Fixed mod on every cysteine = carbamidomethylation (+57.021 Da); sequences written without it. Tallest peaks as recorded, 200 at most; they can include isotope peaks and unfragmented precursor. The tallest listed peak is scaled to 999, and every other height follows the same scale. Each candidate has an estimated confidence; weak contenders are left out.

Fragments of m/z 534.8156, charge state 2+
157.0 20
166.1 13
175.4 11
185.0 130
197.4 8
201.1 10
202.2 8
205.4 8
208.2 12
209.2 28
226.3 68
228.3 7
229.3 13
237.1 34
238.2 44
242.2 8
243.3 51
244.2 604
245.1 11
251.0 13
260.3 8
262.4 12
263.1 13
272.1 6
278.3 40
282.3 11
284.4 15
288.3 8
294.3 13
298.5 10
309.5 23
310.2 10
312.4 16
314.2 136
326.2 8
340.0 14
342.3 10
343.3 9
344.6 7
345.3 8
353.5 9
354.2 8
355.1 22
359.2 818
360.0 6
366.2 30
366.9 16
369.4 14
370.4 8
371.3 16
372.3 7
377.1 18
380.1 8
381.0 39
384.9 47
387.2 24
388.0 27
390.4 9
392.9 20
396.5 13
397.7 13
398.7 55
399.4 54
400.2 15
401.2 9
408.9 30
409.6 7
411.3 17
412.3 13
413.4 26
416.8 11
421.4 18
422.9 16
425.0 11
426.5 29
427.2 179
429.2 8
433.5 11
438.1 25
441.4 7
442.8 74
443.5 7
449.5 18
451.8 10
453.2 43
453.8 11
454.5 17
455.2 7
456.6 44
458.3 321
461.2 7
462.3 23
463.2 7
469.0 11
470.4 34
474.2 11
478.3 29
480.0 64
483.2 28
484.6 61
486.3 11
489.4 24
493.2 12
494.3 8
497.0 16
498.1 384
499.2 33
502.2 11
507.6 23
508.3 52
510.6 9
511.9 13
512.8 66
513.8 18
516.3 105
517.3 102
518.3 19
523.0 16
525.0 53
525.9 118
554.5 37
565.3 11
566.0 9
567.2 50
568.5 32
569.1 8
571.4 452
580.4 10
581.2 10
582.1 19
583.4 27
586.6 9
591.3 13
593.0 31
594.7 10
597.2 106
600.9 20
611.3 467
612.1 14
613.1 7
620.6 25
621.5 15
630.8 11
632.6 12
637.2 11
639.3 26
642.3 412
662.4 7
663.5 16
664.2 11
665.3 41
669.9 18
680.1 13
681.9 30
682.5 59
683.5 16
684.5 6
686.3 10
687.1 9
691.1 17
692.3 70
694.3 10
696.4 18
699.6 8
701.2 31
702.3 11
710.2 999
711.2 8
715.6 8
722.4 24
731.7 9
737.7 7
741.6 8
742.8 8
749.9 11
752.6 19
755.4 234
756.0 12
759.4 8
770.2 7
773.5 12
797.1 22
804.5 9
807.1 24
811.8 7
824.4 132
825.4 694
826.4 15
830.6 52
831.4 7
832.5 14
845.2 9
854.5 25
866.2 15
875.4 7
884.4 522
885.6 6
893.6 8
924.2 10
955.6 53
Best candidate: LAELALVDPK - secure
Molecular formula: C49H85N11O15
Theoretical neutral mass: 1067.6227 Da
Precursor mass error: -5.6 ppm
Cleavages seen: 7 of 9
Ion assignments: 157.0 (a2); 185.0 (b2); 244.2 (y2); 314.2 (b3); 359.2 (y3); 360.0 (y3 13C); 427.2 (b4); 458.3 (y4); 498.1 (b5); 499.2 (b5 13C); 525.9 (prec-H2O++); 571.4 (y5); 583.4 (a6); 611.3 (b6); 642.3 (y6); 755.4 (y7); 825.4 (b8); 826.4 (b8 13C); 884.4 (y8); 885.6 (y8 13C)

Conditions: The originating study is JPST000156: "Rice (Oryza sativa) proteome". Species sampled: Oryza sativa. Recorded for this sample: material: undifferentiated cultured cells; extract: tryptic digest; fraction: IEF fraction 1. The peptides result from digestion with trypsin. Recorded on LTQ Orbitrap. Fragment tolerance: 0.5 m/z.